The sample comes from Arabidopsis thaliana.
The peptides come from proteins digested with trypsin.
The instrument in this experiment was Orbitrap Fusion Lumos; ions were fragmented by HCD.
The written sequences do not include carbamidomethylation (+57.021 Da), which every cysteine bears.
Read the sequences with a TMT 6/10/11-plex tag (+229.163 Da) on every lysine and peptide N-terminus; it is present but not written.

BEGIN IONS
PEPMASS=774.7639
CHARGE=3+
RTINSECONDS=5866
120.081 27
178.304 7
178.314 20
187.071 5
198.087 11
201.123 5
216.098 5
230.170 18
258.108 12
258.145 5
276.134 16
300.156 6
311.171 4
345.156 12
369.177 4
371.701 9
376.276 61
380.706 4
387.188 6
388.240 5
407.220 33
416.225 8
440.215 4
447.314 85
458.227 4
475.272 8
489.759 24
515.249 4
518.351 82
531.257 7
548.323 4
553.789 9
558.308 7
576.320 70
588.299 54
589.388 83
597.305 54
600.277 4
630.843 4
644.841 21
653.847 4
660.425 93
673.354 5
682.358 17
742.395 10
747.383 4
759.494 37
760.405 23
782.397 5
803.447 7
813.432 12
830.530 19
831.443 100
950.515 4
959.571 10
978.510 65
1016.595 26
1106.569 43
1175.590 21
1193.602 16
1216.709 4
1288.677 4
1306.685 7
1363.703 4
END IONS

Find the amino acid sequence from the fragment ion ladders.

Precursor: m/z 774.7639; charge: 3+; neutral mass: 2321.270 Da.

y ladder (C-terminus first), start = water + proton (19.018):
y1 376.276: +357.258 = K(+229.16)
y2 447.314: +71.038 = A
y3 518.351: +71.037 = A
y4 589.388: +71.037 = A
y5 660.425: +71.037 = A
y6 759.494: +99.069 = V
y7 830.530: +71.036 = A
y8 959.571: +129.041 = E
y9 1016.595: +57.024 = G
y11 1216.709: +200.114 = tentatively L/I + S, or T + V, order unknown
From the last y ion to the whole peptide (MH+): 1105.57 = an open gap

The b series is read from the N-terminus and starts from a proton (1.007):
b2 388.240: +387.233 = tentatively A + S, or G + T, after taking off the terminal +229.16, order unknown
b3 475.272: +87.032 = S
b4 576.320: +101.048 = T
b6 760.405: +184.085 = tentatively P + S, order unknown
b7 831.443: +71.038 = A
b8 978.510: +147.067 = F
b9 1106.569: +128.059 = Q
b10 1193.602: +87.033 = S
b11 1306.685: +113.083 = L/I
b12 1363.703: +57.018 = G

Putting the steps together: {387.233}ST{184.085}AFQSLGEAVAAAAK. This is not a full sequence. L stands for leucine or isoleucine, which have the same mass.

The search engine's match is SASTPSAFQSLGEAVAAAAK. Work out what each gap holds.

387.233: [TMT6plex]-SA, 387.232 by calculation
184.085: PS, 184.085 by calculation
Calculated mass 2321.263 Da; observed 2321.270 Da.

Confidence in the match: 99%
Annotated peaks: y1 = 376.276; y2 = 447.314; y3 = 518.351; y4 = 589.388; y5 = 660.425; y6 = 759.494; y7 = 830.530; y8 = 959.571; y9 = 1016.595; y11 = 1216.709; b2 = 388.240; b3 = 475.272; b4 = 576.320; b6 = 760.405; b7 = 831.443; b8 = 978.510; b9 = 1106.569; b10 = 1193.602; b11 = 1306.685; b12 = 1363.703; b4-H2O = 558.308; b6-H2O = 742.395; b7-H2O = 813.432; b10-H2O = 1175.590; b11-H2O = 1288.677; a4 = 548.323; a7 = 803.447; a8 = 950.515; int GE = 187.071; int QS-H2O = 198.087; int SL = 201.123; int QS = 216.098; int GEA = 258.108; int SLG = 258.145; int FQ = 276.134; int LGE = 300.156; int SLGE = 387.188; int PSAFQ = 531.257; F immonium = 120.081; whole tag = 230.170